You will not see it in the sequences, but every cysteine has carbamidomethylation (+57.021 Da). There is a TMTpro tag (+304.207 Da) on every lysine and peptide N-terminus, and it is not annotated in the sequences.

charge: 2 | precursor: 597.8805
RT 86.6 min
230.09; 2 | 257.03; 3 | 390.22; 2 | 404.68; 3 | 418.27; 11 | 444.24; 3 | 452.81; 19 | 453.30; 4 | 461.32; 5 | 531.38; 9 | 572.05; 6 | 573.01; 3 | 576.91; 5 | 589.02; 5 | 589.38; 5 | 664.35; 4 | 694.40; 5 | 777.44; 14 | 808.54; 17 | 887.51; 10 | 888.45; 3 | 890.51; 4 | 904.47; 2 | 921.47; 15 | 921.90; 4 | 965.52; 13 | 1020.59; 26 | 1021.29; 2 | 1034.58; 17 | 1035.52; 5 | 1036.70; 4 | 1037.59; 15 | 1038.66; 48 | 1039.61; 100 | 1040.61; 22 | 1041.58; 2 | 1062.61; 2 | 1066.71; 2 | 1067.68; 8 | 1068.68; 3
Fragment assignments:
ion	m/z
a(1)	390.22
b(1)	418.27
b(2)	531.38
prec-H2O^2+	589.02
y(5)	664.35
b(3)	694.40
y(6)	777.44
b(4)	808.54
b(5)-NH3	904.47
b(5)	921.47
b(6)	1020.59
Leading candidate: LLYNLVR
Certainty: 0.99
Modifications: only the fixed ones
Protein: O-methyltransferase (KY5_7513c, A0A291QLE1)
Protein's organism: Streptomyces formicae
Observed mass: 1193.746 Da

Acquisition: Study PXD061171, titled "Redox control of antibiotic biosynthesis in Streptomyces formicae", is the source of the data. The sample derives from Streptomyces formicae. Sample details: material: whole-cell biomass; medium: SFM agar; time: 5 days growth. Digestion was done with trypsin. How were the spectra acquired? On Orbitrap Eclipse, using CID. Fragment masses are of low resolution, good to about 0.5 m/z.